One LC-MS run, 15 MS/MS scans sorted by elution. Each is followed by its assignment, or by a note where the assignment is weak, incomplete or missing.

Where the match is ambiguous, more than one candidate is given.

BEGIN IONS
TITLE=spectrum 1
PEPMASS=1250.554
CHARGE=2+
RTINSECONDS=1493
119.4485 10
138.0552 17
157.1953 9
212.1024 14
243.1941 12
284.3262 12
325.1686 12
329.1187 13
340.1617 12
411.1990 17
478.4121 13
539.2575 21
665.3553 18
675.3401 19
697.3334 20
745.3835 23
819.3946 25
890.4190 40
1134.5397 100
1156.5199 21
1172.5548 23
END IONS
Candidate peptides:
#1 GGPAGAQSN(deam)SSGGAGGGGPGQAGSGGGAGSAAK (80%)
Ions assigned: {"675.34": "y9", "819.39": "y11", "890.42": "y12", "1172.55": "y15", "212.10": "b3", "340.16": "b5", "411.20": "b6", "539.26": "b7"}

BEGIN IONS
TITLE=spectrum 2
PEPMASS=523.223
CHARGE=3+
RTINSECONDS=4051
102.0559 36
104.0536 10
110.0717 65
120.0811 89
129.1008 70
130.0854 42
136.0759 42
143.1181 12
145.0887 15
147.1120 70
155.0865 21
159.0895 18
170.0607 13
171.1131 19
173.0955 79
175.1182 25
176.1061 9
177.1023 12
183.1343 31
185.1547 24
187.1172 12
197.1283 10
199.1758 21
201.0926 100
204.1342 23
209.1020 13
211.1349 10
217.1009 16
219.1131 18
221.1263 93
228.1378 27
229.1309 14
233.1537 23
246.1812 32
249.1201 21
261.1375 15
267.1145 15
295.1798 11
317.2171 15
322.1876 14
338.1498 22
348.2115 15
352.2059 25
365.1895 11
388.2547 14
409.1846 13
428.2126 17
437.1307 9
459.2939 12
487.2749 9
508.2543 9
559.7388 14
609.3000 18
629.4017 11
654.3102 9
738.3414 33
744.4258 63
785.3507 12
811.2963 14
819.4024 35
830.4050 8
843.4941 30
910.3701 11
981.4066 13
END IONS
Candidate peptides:
#1 TFAEHAVEGDC(mmts)DVK with an M+1 precursor (99%)
Mods: methylthio (MMTS) blocking on C11
Share of listed intensity explained: 36%
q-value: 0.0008
Residues whose order the peaks leave open: T1-F2, A3-E4, E8-D12
Ions assigned: {"147.11": "y1", "246.18": "y2", "811.30": "y7", "910.37": "y8", "981.41": "y9", "559.74": "y10++", "249.12": "b2", "129.10": "y1-H2O", "130.09": "y1-NH3", "221.13": "a2", "409.18": "internal AEHA", "102.06": "E immonium", "110.07": "H immonium", "120.08": "F immonium"}

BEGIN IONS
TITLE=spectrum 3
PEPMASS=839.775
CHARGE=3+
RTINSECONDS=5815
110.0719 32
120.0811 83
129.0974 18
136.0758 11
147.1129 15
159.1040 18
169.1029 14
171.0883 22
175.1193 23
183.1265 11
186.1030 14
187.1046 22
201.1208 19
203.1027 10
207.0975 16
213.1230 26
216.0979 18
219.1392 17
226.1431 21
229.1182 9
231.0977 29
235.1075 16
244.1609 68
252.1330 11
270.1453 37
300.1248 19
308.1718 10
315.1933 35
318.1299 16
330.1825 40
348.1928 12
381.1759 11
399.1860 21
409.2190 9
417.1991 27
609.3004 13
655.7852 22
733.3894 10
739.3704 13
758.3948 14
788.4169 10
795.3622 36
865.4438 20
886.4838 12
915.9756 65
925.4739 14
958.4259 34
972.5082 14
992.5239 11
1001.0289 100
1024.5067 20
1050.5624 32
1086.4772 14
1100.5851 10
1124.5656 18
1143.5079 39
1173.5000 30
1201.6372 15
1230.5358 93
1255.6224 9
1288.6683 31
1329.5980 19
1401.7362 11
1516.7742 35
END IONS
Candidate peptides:
#1 VSTEVGITNVDLSTVDKDQSIAPK with an M+1 precursor (99%)
Mods: none
Share of listed intensity explained: 37%
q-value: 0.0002
Residues whose order the peaks leave open: V1-S2, T3-E4, N9-V10, V15-D16, D18-A22
Ions assigned: {"147.11": "y1", "244.16": "y2", "758.39": "y7", "886.48": "y8", "1100.59": "y10", "1201.64": "y11", "1288.67": "y12", "1401.74": "y13", "1516.77": "y14", "865.44": "y16++", "915.98": "y17++", "972.51": "y18++", "1001.03": "y19++", "1050.56": "y20++", "187.10": "b2", "417.20": "b4", "992.52": "y19-NH3++", "270.15": "b3-H2O", "399.19": "b4-H2O", "318.13": "internal STE"}

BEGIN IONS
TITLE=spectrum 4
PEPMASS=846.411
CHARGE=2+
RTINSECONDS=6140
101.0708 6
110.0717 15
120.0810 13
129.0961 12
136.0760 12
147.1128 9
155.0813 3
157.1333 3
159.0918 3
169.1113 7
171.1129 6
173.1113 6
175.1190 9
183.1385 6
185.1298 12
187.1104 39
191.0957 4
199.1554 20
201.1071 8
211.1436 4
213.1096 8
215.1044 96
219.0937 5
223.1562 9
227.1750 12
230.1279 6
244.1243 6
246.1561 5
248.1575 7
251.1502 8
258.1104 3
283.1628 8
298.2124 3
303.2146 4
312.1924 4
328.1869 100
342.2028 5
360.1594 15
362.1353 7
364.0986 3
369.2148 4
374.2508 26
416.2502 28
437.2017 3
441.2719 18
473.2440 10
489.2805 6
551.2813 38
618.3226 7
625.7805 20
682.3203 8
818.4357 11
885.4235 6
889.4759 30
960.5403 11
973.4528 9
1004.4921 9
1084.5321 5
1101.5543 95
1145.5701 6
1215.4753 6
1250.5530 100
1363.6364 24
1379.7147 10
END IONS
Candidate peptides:
#1 DVLIC(mmts)PDASLEDARK with an M+1 precursor (99%)
Mods: methylthio (MMTS) blocking on C5
Share of listed intensity explained: 65%
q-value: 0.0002
Residues whose order the peaks leave open: D1-V2, P6-D7, S9-L10
Ions assigned: {"147.11": "y1", "303.21": "y2", "374.25": "y3", "489.28": "y4", "618.32": "y5", "818.44": "y7", "889.48": "y8", "1101.55": "y10", "551.28": "y10++", "1250.55": "y11", "625.78": "y11++", "1363.64": "y12", "682.32": "y12++", "215.10": "b2", "328.19": "b3", "441.27": "b4", "1084.53": "y10-NH3", "187.11": "a2", "227.18": "internal LI"}

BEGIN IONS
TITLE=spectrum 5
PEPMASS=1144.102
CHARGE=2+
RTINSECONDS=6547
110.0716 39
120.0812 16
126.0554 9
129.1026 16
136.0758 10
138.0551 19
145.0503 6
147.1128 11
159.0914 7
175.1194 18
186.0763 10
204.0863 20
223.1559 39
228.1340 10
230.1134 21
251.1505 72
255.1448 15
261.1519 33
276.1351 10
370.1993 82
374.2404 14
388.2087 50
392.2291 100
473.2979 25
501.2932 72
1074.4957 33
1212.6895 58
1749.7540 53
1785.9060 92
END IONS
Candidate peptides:
#1 HLHIPTMEN(deam)GPQLTTQILNK with an M+1 precursor (90%)
Mods: deamidation on N9
Share of listed intensity explained: 66%
Residues whose order the peaks leave open: H1-L2, P5-N9, G10-I17, L18-N19
Ions assigned: {"147.11": "y1", "374.24": "y3", "1212.69": "y11", "1785.91": "y16", "251.15": "b2", "388.21": "b3", "501.29": "b4", "1074.50": "b9", "129.10": "y1-H2O", "370.20": "b3-H2O", "223.16": "a2", "473.30": "a4", "228.13": "internal LN", "230.11": "internal TQ", "110.07": "H immonium"}

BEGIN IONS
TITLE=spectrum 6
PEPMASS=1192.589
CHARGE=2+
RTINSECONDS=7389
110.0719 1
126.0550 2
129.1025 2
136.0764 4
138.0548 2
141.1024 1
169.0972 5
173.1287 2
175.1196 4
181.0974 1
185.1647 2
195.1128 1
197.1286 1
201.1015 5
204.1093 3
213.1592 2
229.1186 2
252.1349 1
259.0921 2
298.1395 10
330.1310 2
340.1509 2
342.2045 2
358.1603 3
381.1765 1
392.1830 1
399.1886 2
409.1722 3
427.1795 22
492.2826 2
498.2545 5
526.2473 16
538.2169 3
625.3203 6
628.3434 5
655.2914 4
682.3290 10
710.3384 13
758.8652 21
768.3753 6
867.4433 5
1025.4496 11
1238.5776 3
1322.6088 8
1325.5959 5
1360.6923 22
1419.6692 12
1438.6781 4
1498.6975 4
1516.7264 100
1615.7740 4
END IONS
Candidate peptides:
#1 VIEPAEEVPPPTVPMDYSWAR with an M+1 precursor (90%)
Mods: none
Share of listed intensity explained: 75%
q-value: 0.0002
Residues whose order the peaks leave open: V1-I2, P4-E7, P11-V13, P14-D16, Y17-A20
Ions assigned: {"175.12": "y1", "682.33": "y5", "1025.45": "y8", "1322.61": "y11", "1419.67": "y12", "710.34": "y12++", "1516.73": "y13", "758.87": "y13++", "213.16": "b2", "342.20": "b3", "768.38": "b7", "867.44": "b8", "492.28": "b5-H2O", "185.16": "a2", "141.10": "internal PA-CO", "169.10": "internal PA", "195.11": "internal PP", "197.13": "internal VP", "229.12": "internal EV", "259.09": "internal EE", "298.14": "internal EPA", "330.13": "internal AEE", "340.15": "internal EEV-H2O", "358.16": "internal EEV", "427.18": "internal EPAE", "526.25": "internal PAEEV", "136.08": "Y immonium"}

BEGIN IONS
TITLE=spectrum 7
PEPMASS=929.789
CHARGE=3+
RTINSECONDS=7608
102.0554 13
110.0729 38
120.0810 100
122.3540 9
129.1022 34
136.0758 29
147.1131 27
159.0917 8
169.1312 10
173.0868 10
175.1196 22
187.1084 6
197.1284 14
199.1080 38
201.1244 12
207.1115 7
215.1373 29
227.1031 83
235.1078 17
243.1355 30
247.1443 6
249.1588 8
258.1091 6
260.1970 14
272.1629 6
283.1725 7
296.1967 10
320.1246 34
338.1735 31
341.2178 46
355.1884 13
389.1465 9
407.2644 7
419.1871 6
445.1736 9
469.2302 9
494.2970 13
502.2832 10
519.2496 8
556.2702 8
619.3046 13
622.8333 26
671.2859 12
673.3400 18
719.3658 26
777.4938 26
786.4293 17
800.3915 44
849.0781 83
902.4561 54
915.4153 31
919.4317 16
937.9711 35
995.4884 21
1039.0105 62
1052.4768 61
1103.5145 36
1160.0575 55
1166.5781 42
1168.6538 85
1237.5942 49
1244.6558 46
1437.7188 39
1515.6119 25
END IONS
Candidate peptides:
#1 IEPELESDAPVTSHDSSTN(deam)GLISFIK (75%)
Ions assigned: {"147.11": "y1", "260.20": "y2", "407.26": "y3", "494.30": "y4", "777.49": "y7", "902.46": "y17++", "937.97": "y18++", "995.49": "y19++", "1039.01": "y20++", "1103.51": "y21++", "1160.06": "y22++", "849.08": "y24+++", "243.14": "b2", "469.23": "b4", "129.10": "y1-H2O", "215.14": "a2", "671.29": "internal PELESD", "102.06": "E immonium", "110.07": "H immonium", "120.08": "F immonium"}

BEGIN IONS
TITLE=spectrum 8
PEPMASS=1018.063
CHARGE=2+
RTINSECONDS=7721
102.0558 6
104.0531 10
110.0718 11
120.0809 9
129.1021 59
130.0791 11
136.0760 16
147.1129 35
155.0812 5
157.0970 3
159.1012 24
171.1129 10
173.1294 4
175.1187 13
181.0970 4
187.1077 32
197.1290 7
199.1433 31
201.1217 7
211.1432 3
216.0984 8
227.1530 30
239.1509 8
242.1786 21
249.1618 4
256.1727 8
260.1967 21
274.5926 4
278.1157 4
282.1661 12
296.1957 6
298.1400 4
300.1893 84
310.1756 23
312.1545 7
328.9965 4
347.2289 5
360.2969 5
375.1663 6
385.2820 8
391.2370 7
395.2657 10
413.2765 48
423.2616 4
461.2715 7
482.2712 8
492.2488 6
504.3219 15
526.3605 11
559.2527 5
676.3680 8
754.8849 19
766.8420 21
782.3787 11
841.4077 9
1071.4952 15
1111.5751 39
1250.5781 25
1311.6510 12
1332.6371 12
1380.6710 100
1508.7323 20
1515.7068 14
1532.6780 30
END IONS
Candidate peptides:
#1 SVLLLKPEAELSMAEIYK with an M+1 precursor (99%)
Mods: none
Share of listed intensity explained: 46%
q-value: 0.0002
Residues whose order the peaks leave open: S1-V2, P7-L11, S12-E15
Ions assigned: {"147.11": "y1", "310.18": "y2", "423.26": "y3", "841.41": "y7", "1380.67": "y12", "754.88": "y13++", "187.11": "b2", "300.19": "b3", "413.28": "b4", "526.36": "b5", "129.10": "y1-H2O", "395.27": "b4-H2O", "385.28": "a4", "298.14": "internal PEA", "102.06": "E immonium", "104.05": "M immonium", "136.08": "Y immonium"}

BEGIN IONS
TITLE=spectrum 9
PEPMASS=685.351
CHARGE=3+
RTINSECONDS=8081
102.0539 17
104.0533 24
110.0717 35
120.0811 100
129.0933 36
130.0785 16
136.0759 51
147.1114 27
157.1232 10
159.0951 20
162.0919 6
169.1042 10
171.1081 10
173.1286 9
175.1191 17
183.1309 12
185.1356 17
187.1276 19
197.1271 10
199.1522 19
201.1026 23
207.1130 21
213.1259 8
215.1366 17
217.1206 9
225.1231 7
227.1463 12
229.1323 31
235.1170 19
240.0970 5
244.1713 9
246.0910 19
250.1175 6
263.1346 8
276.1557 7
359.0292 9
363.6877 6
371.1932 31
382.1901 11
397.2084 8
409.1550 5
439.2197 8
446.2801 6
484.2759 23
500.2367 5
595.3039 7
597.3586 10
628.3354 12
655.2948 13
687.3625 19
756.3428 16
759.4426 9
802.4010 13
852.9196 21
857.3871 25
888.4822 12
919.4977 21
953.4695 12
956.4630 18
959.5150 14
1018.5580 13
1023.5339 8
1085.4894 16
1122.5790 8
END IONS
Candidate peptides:
#1 IQEIIEQLEVTTSEYEK with an M+2 precursor (95%)
Mods: none
Share of listed intensity explained: 26%
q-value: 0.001
Residues whose order the peaks leave open: I1-E3, E6-L8, S13-E14
Ions assigned: {"147.11": "y1", "276.16": "y2", "439.22": "y3", "655.29": "y5", "756.34": "y6", "857.39": "y7", "956.46": "y8", "1085.49": "y9", "371.19": "b3", "484.28": "b4", "597.36": "b5", "225.12": "b2-NH3", "500.24": "internal EQLE", "102.05": "E immonium", "136.08": "Y immonium"}

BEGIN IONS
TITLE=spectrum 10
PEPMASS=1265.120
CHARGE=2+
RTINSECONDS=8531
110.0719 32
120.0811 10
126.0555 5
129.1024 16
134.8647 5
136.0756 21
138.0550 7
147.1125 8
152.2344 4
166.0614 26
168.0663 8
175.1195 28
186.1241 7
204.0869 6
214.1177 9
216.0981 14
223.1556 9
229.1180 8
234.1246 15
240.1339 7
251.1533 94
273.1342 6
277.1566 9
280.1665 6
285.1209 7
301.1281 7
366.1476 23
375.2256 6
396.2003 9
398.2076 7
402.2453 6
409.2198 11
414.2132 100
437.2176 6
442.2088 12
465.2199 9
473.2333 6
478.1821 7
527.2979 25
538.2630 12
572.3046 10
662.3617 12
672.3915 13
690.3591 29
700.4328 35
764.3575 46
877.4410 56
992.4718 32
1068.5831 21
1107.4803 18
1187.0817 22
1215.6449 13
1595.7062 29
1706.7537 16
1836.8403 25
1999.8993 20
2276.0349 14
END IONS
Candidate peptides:
#1 IHYLYLQNNFIDDLPEESFR with an M+3 precursor (90%)
Mods: none
Share of listed intensity explained: 60%
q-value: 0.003
Residues whose order the peaks leave open: I1-H2, L6-Q7, N8-I11, P15-E16, S18-F19
Ions assigned: {"175.12": "y1", "409.22": "y3", "538.26": "y4", "764.36": "y6", "877.44": "y7", "992.47": "y8", "1107.48": "y9", "1595.71": "y13", "251.15": "b2", "414.21": "b3", "527.30": "b4", "690.36": "b5", "1706.75": "y14-NH3", "396.20": "b3-H2O", "223.16": "a2", "662.36": "a5", "229.12": "internal ID", "273.13": "internal HY-CO", "277.16": "internal YL", "301.13": "internal HY", "110.07": "H immonium", "120.08": "F immonium", "136.08": "Y immonium"}

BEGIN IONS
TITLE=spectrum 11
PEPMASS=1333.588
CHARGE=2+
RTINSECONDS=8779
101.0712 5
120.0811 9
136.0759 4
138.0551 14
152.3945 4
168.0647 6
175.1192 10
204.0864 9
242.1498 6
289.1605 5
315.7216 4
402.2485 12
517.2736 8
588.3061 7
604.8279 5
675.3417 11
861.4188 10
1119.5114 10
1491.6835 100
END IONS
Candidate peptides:
#1 ANQGPGMSMNWPQFEEWSADLNR with an M+1 precursor (85%)
Mods: none
Share of listed intensity explained: 78%
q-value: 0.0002
Residues whose order the peaks leave open: A1-W11, P12-F14
Ions assigned: {"175.12": "y1", "289.16": "y2", "402.25": "y3", "517.27": "y4", "588.31": "y5", "675.34": "y6", "861.42": "y7", "1119.51": "y9", "1491.68": "y12", "101.07": "Q immonium", "120.08": "F immonium"}

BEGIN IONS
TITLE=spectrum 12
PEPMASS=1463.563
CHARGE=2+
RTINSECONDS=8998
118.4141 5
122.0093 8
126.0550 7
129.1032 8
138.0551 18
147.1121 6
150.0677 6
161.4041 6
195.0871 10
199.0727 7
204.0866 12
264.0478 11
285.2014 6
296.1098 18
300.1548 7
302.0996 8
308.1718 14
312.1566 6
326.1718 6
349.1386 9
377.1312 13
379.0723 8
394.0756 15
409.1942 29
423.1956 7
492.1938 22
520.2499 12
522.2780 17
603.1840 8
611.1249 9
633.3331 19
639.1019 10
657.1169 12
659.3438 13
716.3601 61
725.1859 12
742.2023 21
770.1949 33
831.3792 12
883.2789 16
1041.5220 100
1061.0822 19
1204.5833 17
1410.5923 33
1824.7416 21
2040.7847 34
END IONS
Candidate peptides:
#1 C(mmts)EDC(mmts)GGLLSEGDNQGC(mmts)YPLDGHILC(mmts)K with an M+3 precursor (99%)
Mods: methylthio (MMTS) blocking on C1, methylthio (MMTS) blocking on C4, methylthio (MMTS) blocking on C16 and methylthio (MMTS) blocking on C25
Share of listed intensity explained: 74%
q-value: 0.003
Residues whose order the peaks leave open: C1-D3, C4-G6, S9-E10, G11-Q14, G15-C16, P18-L19
Ions assigned: {"147.11": "y1", "296.11": "y2", "409.19": "y3", "522.28": "y4", "659.34": "y5", "716.36": "y6", "831.38": "y7", "1041.52": "y9", "1204.58": "y10", "1410.59": "y12", "1824.74": "y16", "394.08": "b3", "657.12": "b6", "770.19": "b7", "883.28": "b8", "129.10": "y1-H2O", "639.10": "b6-H2O", "122.01": "a1", "742.20": "a7", "195.09": "internal GH", "264.05": "internal C(mmts)GG", "302.10": "internal EGD", "308.17": "internal GHI", "326.17": "internal PLD", "377.13": "internal C(mmts)GGL", "379.07": "internal DC(mmts)GG", "423.20": "internal LDGH", "520.25": "internal PLDGH", "633.33": "internal PLDGHI"}

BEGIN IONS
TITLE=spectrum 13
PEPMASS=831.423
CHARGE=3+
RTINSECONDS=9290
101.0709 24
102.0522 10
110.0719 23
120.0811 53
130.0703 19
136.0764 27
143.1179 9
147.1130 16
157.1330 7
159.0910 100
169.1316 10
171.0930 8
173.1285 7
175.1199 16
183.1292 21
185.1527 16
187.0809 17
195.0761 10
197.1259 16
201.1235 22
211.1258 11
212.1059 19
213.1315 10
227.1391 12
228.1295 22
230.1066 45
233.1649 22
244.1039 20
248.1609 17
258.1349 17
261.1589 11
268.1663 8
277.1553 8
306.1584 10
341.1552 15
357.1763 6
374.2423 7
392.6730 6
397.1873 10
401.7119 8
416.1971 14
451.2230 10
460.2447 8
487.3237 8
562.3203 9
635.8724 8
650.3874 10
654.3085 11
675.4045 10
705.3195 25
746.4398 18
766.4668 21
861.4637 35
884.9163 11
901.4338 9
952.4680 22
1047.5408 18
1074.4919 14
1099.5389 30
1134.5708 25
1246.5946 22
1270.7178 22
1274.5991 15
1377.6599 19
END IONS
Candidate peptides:
#1 LFNDTNPVVLNESWDALNSITK with an M+2 precursor (99%)
Mods: none
Share of listed intensity explained: 38%
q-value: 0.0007
Residues whose order the peaks leave open: L1-F2, N3-N6, P7-V8, V9-L10, N11-E12, N18-I20
Ions assigned: {"147.11": "y1", "248.16": "y2", "562.32": "y5", "675.40": "y6", "746.44": "y7", "861.46": "y8", "1047.54": "y9", "1134.57": "y10", "1377.66": "y12", "261.16": "b2", "705.32": "b6", "901.43": "b8", "1246.59": "y11-NH3", "233.16": "a2", "357.18": "internal LNE", "120.08": "F immonium", "159.09": "W immonium"}

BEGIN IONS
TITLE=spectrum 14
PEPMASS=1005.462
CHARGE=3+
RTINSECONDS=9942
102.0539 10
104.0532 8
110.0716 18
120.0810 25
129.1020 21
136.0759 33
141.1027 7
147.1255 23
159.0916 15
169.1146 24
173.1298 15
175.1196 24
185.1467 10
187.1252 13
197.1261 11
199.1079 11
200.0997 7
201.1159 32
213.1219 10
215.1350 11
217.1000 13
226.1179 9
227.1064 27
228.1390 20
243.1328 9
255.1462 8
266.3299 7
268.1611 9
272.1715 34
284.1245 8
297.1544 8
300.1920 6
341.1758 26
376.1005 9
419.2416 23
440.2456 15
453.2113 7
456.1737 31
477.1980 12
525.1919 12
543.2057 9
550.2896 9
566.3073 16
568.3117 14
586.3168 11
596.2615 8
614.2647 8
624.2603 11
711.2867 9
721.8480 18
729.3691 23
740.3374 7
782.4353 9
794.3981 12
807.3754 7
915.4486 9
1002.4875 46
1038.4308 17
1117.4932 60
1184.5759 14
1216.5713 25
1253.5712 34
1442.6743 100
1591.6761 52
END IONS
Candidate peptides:
#1 SIVQSAPVPAN(deam)GDSVC(mmts)PEVDSWYFFPR (85%)
Mods: deamidation on N11 and methylthio (MMTS) blocking on C16
Share of listed intensity explained: 55%
Residues whose order the peaks leave open: S1-V3, Q4-A6, P7-V8, P9-V15, P17-E18
Ions assigned: {"175.12": "y1", "272.17": "y2", "419.24": "y3", "566.31": "y4", "729.37": "y5", "915.45": "y6", "1002.49": "y7", "1117.49": "y8", "1216.57": "y9", "1442.67": "y11", "721.85": "y11++", "1591.68": "y12", "300.19": "b3", "586.32": "b6", "782.44": "b8", "255.15": "y2-NH3", "568.31": "b6-H2O", "173.13": "a2", "284.12": "internal PAN(deam)", "376.10": "internal C(mmts)PE", "456.17": "internal PAN(deam)GD", "543.21": "internal PAN(deam)GDS", "102.05": "E immonium", "120.08": "F immonium", "136.08": "Y immonium", "159.09": "W immonium"}

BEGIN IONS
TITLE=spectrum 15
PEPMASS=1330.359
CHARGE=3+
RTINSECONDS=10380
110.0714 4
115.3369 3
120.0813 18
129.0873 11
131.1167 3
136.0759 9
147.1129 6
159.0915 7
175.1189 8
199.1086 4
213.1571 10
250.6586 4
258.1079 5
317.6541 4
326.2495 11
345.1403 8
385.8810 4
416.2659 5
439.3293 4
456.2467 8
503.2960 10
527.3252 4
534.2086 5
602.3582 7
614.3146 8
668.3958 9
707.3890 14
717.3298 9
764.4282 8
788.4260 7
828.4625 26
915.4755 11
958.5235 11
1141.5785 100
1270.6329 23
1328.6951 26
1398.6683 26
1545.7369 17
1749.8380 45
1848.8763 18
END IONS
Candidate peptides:
#1 LVLLNDIADVEAFISGAEVAVVGFFQEPESPEVSQLR with an M+1 precursor (90%)
Mods: none
Share of listed intensity explained: 71%
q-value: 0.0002
Residues whose order the peaks leave open: L1-V2, N5-D6, I7-V21, G23-F24, P28-E29, P31-E32, Q35-L36
Ions assigned: {"175.12": "y1", "416.27": "y3", "503.30": "y4", "602.36": "y5", "828.46": "y7", "915.48": "y8", "1141.58": "y10", "1270.63": "y11", "1398.67": "y12", "1545.74": "y13", "1749.84": "y15", "1848.88": "y16", "213.16": "b2", "326.25": "b3", "439.33": "b4", "668.40": "b6", "258.11": "internal QE", "345.14": "internal SGAE", "456.25": "internal LLND", "120.08": "F immonium"}

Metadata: Organism of origin: Gallus gallus. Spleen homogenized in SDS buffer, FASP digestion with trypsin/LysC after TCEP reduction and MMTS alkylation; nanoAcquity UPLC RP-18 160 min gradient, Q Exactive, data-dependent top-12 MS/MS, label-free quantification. The peptides come from proteins digested with trypsin. Measured on Q Exactive.